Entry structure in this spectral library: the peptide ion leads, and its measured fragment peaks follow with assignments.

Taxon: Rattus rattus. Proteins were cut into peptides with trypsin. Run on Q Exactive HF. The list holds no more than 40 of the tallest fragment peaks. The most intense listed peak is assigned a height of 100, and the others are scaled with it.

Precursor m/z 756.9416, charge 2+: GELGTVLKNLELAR
110.07	39	?
120.08	66	?
129.10	92	?
136.08	33	?
141.07	27	?
150.70	20	?
159.08	40	a2
171.08	36	?
175.12	45	y1
187.07	75	b2
254.15	27	?
300.15	23	b3
345.15	22	?
359.24	25	y3
601.36	34	y5
715.40	72	y6
843.50	80	y7
956.59	100	y8
1055.65	35	y9
1491.47	28	?
1534.97	24	?
Match confidence: 0.99